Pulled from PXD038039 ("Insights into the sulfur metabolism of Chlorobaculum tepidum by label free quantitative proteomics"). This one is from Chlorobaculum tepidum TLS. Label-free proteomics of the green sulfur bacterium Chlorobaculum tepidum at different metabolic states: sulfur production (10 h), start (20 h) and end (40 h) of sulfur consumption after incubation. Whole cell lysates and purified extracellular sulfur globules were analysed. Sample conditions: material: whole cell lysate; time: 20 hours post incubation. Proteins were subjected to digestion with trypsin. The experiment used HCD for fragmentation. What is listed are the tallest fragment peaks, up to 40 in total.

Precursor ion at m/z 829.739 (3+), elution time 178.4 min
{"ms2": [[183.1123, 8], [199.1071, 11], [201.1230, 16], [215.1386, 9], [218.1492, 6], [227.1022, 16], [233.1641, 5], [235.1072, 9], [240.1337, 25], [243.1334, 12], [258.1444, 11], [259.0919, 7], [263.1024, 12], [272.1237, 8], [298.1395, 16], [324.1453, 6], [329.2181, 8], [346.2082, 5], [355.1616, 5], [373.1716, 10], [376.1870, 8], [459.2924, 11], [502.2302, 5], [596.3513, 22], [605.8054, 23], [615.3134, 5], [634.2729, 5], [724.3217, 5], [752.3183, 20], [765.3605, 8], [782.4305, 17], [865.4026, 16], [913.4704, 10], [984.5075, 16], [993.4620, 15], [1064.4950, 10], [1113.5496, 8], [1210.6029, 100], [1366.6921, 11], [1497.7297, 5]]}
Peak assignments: y2+ at 218.1492; y3+ at 346.2082; y4+ at 459.2924; y5+ at 596.3513; y6+ at 782.4305; y7+ at 913.4704; y8+ at 984.5075; y9+ at 1113.5496; y10+ at 1210.6029; y10++ at 605.8054; y12+ at 1366.6921; y13+ at 1497.7297; b2+ at 201.1230; b3+ at 258.1444; b2-H2O+ at 183.1123; b3-H2O+ at 240.1337; internal-PE-CO at 199.1071; internal-LE-CO at 215.1386; internal-PE at 227.1022; internal-DF-CO at 235.1072; internal-LE at 243.1334; internal-EE at 259.0919; internal-DF at 263.1024; internal-GVD at 272.1237; internal-PEA at 298.1395; internal-WH at 324.1453; internal-TGVD at 373.1716; internal-DFL at 376.1870; internal-PEAMWH at 752.3183
Candidate peptides:
1) VTGVDFLEEMGVPEAMWHLQAK | very high
PTMs: none | Chemical formula: C112H171N27O33S2 | Monoisotopic mass: 2486.1974 Da | Matched intensity: 83% | Bond coverage: 13 of 21 | Taxon: Chlorobaculum tepidum | Measured neutral mass: 2486.195 Da | Stretches of unproven order: V1-T2, V4-E9, G11-V12, A21-K22